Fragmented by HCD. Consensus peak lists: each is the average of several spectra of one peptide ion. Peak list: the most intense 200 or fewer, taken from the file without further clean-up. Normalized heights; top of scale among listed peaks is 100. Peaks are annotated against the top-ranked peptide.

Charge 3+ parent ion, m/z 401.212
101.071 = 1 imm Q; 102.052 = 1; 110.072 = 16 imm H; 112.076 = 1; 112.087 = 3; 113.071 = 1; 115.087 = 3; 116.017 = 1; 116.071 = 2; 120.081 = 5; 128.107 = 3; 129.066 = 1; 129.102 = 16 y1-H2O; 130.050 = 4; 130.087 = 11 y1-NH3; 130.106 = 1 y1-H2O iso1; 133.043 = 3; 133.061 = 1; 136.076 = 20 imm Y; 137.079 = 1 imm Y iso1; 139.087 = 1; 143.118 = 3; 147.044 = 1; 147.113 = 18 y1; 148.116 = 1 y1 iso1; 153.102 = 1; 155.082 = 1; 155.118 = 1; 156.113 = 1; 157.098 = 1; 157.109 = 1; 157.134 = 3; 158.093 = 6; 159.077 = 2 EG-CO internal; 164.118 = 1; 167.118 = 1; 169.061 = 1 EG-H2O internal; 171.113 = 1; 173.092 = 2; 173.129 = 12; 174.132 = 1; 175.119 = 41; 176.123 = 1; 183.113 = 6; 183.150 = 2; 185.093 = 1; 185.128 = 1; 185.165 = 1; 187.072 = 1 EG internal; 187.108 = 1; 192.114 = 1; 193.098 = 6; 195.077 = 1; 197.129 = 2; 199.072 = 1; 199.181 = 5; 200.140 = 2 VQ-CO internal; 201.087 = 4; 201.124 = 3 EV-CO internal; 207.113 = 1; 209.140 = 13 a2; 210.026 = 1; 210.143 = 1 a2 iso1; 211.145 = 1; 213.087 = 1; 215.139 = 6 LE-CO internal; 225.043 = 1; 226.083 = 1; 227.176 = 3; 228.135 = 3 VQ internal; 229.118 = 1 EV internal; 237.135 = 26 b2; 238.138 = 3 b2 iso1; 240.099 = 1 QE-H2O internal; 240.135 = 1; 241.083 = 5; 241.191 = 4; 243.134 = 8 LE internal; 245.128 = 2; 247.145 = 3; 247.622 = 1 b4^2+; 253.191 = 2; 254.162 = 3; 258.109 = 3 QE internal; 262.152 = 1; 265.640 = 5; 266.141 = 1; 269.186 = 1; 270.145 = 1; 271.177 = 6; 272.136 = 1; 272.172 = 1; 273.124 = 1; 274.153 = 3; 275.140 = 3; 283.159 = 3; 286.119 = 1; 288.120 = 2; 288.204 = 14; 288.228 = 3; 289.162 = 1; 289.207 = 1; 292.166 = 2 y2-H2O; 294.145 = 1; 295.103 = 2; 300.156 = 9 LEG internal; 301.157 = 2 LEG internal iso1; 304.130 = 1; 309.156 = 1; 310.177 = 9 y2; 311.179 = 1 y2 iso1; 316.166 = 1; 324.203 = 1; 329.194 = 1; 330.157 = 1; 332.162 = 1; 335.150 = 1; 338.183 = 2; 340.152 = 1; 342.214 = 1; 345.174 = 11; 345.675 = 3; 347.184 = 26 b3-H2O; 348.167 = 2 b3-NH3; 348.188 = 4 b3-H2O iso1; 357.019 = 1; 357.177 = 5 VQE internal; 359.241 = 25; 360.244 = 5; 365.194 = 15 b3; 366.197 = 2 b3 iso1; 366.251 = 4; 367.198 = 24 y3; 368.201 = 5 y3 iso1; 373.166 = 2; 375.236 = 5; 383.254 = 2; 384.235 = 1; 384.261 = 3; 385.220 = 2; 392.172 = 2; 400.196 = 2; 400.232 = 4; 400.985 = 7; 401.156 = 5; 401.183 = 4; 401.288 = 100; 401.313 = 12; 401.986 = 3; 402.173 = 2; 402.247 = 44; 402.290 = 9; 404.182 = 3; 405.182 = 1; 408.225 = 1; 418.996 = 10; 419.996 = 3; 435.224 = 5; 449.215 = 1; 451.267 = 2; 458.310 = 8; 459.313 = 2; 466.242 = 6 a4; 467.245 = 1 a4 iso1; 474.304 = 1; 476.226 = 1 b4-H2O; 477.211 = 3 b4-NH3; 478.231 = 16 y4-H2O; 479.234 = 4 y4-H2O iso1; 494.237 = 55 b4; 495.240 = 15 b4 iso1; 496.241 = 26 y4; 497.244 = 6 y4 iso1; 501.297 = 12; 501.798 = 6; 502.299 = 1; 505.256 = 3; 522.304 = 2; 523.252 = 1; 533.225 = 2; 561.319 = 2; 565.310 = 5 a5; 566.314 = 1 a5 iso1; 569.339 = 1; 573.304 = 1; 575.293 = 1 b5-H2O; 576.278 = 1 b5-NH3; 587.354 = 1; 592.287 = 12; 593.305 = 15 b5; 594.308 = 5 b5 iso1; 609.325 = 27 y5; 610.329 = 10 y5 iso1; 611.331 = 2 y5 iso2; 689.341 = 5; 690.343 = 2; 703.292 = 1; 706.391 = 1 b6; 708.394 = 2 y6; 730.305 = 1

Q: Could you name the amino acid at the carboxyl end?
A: It is lysine (K).

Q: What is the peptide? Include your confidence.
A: HVQEVLEGYK
ID confidence: 99%

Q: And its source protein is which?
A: Keratin, type II cuticular Hb3 (KRT83, P78385), residues 187 to 196; number of other genes with the same peptide: 4.